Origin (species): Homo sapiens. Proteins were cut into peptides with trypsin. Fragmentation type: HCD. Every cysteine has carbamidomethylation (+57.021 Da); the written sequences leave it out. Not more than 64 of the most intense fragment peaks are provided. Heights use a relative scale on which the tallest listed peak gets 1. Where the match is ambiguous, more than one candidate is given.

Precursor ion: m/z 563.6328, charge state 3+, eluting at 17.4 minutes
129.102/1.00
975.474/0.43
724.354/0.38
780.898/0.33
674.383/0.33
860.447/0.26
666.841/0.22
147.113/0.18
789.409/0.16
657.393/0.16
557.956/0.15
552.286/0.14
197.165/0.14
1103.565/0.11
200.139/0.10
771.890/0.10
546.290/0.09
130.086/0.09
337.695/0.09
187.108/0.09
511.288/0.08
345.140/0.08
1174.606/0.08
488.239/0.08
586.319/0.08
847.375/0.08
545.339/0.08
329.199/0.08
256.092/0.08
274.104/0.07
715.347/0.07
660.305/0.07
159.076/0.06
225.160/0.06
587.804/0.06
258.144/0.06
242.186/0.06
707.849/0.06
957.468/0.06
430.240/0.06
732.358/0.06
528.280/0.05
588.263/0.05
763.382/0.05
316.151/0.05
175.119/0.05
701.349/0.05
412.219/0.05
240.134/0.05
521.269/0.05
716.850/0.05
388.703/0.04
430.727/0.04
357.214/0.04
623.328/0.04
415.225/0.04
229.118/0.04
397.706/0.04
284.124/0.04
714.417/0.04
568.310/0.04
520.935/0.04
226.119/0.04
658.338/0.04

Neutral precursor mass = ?
By the relation M = (m/z − 1.00728) × 3, M is 1687.877 Da.

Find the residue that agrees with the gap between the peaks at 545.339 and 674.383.
The difference is 129.044, which corresponds to glutamate (E), residue mass 129.043.

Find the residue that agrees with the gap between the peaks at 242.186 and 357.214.
gap=115.028; residue=aspartate (D); residue mass=115.027

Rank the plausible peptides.
KLDSAAKDADERIEK
Certainty: 99%
Other possibilities: nothing close

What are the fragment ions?
y1 +K 147.113, y4 +RIE 545.339, y5 +E 674.383, y5^2 337.695, y6 +D 789.409, y7 +A 860.447, y7^2 430.727, y8 +D 975.474, y8^2 488.239, y9 +K 1103.565, y9^2 552.286, y10 +A 1174.606, y10^2 587.804, y11^2 +A 623.328, y12^2 +S 666.841, y13^2 +D 724.354, y14^2 +L 780.898, y14^3 520.935, b2 +KL 242.186, b3 +D 357.214, b5^2 +SA 258.144, b6 +A 586.319, b7 +K 714.417, b8^2 +D 415.225, b14^2 771.890, y1-18 129.102, y1-17 130.086, y8-18 957.468, y13-18^2 715.347, b2-17 225.160, b6-18 568.310, b14-17^2 763.382, precursor-17^3 557.956, internal-SA 159.076, internal-AK 200.139, internal-LD 229.118, internal-DSA-18 256.092, internal-DSA 274.104, internal-LDS 316.151, internal-DSAA 345.140, internal-ERIE 528.280, y14^3+i 521.269